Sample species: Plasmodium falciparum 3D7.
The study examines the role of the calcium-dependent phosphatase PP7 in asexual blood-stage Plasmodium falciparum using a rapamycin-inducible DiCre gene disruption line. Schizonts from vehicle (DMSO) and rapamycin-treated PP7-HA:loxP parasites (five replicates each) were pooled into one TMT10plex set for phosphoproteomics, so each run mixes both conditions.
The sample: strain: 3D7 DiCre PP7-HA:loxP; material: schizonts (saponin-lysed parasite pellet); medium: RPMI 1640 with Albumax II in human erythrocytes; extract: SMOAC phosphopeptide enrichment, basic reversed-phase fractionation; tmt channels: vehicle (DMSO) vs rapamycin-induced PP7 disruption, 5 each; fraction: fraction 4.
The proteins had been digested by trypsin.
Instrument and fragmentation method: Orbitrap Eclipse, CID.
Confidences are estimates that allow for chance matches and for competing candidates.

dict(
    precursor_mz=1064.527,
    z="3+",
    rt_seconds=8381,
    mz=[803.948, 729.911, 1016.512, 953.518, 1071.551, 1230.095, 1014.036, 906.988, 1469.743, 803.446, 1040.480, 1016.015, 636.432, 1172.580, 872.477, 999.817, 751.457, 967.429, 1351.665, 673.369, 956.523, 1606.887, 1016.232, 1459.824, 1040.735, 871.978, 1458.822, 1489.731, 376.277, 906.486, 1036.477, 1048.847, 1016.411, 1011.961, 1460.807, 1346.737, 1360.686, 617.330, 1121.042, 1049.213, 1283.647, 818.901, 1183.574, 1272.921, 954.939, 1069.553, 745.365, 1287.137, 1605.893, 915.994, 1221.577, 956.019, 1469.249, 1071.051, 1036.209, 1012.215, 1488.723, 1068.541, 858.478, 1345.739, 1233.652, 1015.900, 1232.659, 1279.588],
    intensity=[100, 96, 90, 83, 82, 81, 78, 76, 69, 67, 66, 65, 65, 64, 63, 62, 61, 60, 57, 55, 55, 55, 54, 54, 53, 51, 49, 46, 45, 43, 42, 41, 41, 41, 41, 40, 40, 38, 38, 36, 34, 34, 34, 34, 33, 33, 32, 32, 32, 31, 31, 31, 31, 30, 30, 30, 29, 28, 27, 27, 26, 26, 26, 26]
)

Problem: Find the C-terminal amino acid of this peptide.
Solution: Lysine, i.e. K.

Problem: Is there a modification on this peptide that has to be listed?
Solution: Yes, as follows: a TMT 6/10/11-plex tag on the N-terminus, a TMT 6/10/11-plex tag on K3, phosphorylation on S11 and a TMT 6/10/11-plex tag on K20.

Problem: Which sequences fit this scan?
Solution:
  (+229.16)-EEK(+229.16)EEEIIFHS(+79.97)VDDSDDLFK(+229.16) (confidence 0.99)

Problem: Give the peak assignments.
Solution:
376.277	y1
636.432	y3
673.369	b7^2
729.911	b8^2
751.457	y4
803.446	b9^2
803.948	b9^2+i
871.978	b10^2
872.477	b10^2+i
906.486	b11-H3PO4^2
906.988	b11-H3PO4^2+i
953.518	y6
956.019	b12-H3PO4^2
956.523	b12-H3PO4^2+i
1036.477	y15-NH3^2
1068.541	y7
1069.553	y7+i
1071.051	b14-H3PO4^2
1183.574	y8
1232.659	b6
1233.652	b6+i
1345.739	b7
1346.737	b7+i
1351.665	y10-H3PO4
1458.822	b8
1459.824	b8+i
1488.723	y11-H3PO4
1489.731	y11-H3PO4+i
1605.893	b9
1606.887	b9+i

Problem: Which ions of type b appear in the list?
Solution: b6, b7, b8, b9 and b10.

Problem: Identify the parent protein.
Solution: Major facilitator superfamily domain-containing protein, putative (PF3D7_1428200, Q8ILI3), residues 170 to 189.